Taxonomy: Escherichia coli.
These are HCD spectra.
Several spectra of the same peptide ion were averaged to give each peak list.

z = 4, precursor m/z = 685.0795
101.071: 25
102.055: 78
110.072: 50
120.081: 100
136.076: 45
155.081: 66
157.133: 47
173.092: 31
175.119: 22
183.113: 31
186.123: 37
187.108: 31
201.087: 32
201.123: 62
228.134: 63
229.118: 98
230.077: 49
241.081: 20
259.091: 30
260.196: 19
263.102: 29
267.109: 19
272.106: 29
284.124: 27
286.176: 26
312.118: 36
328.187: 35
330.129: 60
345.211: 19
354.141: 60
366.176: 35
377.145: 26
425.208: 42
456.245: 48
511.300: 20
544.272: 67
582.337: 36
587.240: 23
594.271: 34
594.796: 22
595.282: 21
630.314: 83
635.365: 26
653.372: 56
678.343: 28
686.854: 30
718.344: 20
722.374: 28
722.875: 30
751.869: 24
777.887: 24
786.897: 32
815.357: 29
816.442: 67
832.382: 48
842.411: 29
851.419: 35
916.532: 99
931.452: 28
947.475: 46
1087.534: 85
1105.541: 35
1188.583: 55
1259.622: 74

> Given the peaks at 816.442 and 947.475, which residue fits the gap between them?
It works out to 131.033, which fits methionine (M) (residue mass 131.040).

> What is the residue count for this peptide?
Residue count: 24.

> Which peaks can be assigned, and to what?
260.196 [y2+ +LK]; 511.300 [y4+ +NH]; 582.337 [y5+ +A]; 653.372 [y6+ +A]; 816.442 [y7+ +Y]; 947.475 [y8+ +M]; 1105.541 [y10+ +SA]; 229.118 [b2+ +LD]; 328.187 [b3+ +V]; 456.245 [b4+ +Q]; 718.344 [b6+ +FD]; 832.382 [b7+ +N]; 931.452 [b8+ +V]; 1087.534 [y10-H2O+]; 544.272 [y10-H2O++]; 815.357 [b7-NH3+]; 201.123 [a2+]; 312.118 [internal-EEA-H2O]; 330.129 [internal-EEA]; 377.145 [internal-FDN]; 101.071 [Imm-Q]; 102.055 [Imm-E]; 110.072 [Imm-H]; 120.081 [Imm-F]; 136.076 [Imm-Y]

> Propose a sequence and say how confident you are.
- LDVQFDNVEEAIAM(+57.02)SAMYAANHLK 85%
- LDVQFDNVEE(+57.02)AIAMSAMYAANHLK 5%
- LDVQFDNVE(+57.02)EAIAMSAMYAANHLK 5%
Localization is not certain.

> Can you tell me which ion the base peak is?
m/z 120.081: Imm-F, the immonium ion of phenylalanine.

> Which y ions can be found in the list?
y2, y4, y5, y6, y7, y8 and y10.

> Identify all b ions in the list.
b2, b3, b4, b6, b7 and b8.

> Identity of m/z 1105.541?
Identity of m/z 1105.541: y10+ - the last 10 residues (SAMYAANHLK), charge 1+.